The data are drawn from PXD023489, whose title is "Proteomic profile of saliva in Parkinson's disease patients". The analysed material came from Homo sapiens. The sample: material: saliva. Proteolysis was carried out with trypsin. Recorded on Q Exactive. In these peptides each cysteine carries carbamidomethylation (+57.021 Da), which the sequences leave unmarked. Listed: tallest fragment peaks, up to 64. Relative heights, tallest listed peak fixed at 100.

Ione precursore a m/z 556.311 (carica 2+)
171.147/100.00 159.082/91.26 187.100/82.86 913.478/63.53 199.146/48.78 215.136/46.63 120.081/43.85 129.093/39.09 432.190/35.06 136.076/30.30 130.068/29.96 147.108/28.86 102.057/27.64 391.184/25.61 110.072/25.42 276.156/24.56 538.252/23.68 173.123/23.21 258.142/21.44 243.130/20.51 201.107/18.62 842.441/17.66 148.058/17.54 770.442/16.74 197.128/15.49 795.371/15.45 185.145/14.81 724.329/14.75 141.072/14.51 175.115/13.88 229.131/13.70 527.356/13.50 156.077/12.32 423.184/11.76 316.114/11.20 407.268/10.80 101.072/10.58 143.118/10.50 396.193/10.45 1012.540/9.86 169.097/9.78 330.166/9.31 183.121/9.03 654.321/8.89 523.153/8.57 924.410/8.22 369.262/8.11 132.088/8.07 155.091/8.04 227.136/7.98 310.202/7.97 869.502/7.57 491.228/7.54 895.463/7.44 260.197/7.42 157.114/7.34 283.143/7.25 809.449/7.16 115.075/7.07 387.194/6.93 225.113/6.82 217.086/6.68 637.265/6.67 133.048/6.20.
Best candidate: VVAGTNYFIK
Confidence: 0.99
Modified residues: none
Elemental formula: C53H82N12O14
Share of listed intensity explained: 26%
Bond coverage: 5 of 9
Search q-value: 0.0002
Source protein: Cystatin-B (CSTB, P04080)
Species: Homo sapiens
Identified fragments:
171.147/100.00(a2) 159.082/91.26(?) 187.100/82.86(?) 913.478/63.53(y8) 199.146/48.78(b2) 215.136/46.63(?) 120.081/43.85(imm(F)) 129.093/39.09(?) 432.190/35.06(?) 136.076/30.30(imm(Y)) 130.068/29.96(?) 147.108/28.86(?) 102.057/27.64(?) 391.184/25.61(?) 110.072/25.42(?) 276.156/24.56(?) 538.252/23.68(?) 173.123/23.21(?) 258.142/21.44(?) 243.130/20.51(?) 201.107/18.62(?) 842.441/17.66(y7) 148.058/17.54(?) 770.442/16.74(?) 197.128/15.49(?) 795.371/15.45(?) 185.145/14.81(?) 724.329/14.75(?) 141.072/14.51(?) 175.115/13.88(?) 229.131/13.70(?) 527.356/13.50(?) 156.077/12.32(?) 423.184/11.76(?) 316.114/11.20(?) 407.268/10.80(y3) 101.072/10.58(?) 143.118/10.50(?) 396.193/10.45(?) 1012.540/9.86(y9) 169.097/9.78(?) 330.166/9.31(?) 183.121/9.03(?) 654.321/8.89(?) 523.153/8.57(?) 924.410/8.22(?) 369.262/8.11(?) 132.088/8.07(?) 155.091/8.04(?) 227.136/7.98(?) 310.202/7.97(?) 869.502/7.57(?) 491.228/7.54(?) 895.463/7.44(y8-H2O) 260.197/7.42(y2) 157.114/7.34(?) 283.143/7.25(?) 809.449/7.16(?) 115.075/7.07(?) 387.194/6.93(?) 225.113/6.82(?) 217.086/6.68(?) 637.265/6.67(?) 133.048/6.20(?).